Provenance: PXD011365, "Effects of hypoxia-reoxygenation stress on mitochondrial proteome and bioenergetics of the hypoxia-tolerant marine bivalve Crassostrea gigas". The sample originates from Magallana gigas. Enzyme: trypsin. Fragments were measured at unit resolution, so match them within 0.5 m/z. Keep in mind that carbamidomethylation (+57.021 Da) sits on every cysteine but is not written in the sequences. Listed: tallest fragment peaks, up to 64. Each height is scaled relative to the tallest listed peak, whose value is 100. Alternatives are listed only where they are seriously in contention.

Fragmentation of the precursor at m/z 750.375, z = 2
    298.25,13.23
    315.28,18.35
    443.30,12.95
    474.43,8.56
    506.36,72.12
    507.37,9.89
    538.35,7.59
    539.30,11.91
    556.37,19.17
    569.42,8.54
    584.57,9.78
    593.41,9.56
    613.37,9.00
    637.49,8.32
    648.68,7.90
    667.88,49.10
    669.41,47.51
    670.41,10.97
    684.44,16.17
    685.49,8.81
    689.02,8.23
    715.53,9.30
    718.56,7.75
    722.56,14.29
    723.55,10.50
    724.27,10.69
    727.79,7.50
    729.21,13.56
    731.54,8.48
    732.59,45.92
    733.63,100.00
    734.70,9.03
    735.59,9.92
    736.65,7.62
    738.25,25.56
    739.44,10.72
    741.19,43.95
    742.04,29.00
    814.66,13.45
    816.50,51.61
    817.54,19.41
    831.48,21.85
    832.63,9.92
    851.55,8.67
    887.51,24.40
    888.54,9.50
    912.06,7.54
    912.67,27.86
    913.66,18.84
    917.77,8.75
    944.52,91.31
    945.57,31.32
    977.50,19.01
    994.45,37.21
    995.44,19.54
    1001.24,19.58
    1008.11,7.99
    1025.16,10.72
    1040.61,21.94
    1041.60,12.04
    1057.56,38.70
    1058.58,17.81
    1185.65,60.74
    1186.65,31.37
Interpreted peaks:
| m/z | ion |
|---|---|
| 506.36 | y4 |
| 669.41 | y5 +Y |
| 816.50 | y6 +F |
| 887.51 | y7 +A |
| 944.52 | y8 +G |
| 1057.56 | y9 +L |
| 1185.65 | y10 +Q |
| 593.41 | y10^2 |
| 315.28 | b2 +WQ |
| 443.30 | b3 +Q |
| 556.37 | b4 +L |
| 613.37 | b5 +G |
| 684.44 | b6 +A |
| 831.48 | b7 +F |
| 994.45 | b8 +Y |
| 1040.61 | y9-17 |
| 648.68 | y11-18^2 |
| 298.25 | b2-17 |
| 538.35 | b4-18 |
| 539.30 | b4-17 |
| 977.50 | b8-17 |
| 741.19 | p-18^2 |
| 507.37 | y4 M+1 |
| 670.41 | y5 M+1 |
| 685.49 | b6 M+1 |
| 817.54 | y6 M+1 |
| 832.63 | b7 M+1 |
| 888.54 | y7 M+1 |
| 945.57 | y8 M+1 |
| 995.44 | b8 M+1 |
| 1041.60 | y9-17 M+1 |
| 1058.58 | y9 M+1 |
| 1186.65 | y10 M+1 |
Likeliest peptide: WQQLGAFYPFSR
Est. probability: 99%
Elemental formula: C73H98N18O17
Bonds covered: 7 of 11
Residues whose order the peaks leave open: W1-Q2, P9-R12